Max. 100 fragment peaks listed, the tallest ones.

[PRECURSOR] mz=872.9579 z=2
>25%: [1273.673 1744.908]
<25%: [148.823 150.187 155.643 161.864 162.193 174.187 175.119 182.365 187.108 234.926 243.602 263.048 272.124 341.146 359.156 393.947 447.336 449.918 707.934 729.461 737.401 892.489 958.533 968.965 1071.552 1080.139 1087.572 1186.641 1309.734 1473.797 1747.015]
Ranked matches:
1. GDVSISVEEGKENLLR | 90%
Modifications: none
Elemental formula: C73H125N21O28
Monoisotopic mass: 1743.9003 Da
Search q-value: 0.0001
Protein: Bifunctional glutamate/proline--tRNA ligase (Eprs1, Q8CGC7)
Organism: Mus musculus
Order not fixed by the main ion series: G1-V3, E9-L15
Assigned peaks: prec = 1744.908, y11 = 1273.673, y9 = 1087.572, b4-H2O = 341.146, y10 = 1186.641, b4 = 359.156, y13 = 1473.797, y8 = 958.533, y13^2+ = 737.401, y1 = 175.119, b3 = 272.124

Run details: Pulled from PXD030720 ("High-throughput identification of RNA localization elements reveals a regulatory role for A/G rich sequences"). Origin (species): Mus musculus. The sample was digested using trypsin. MS/MS acquired on Q Exactive HF. Charge deconvolution was applied to those fragments whose charge was readable.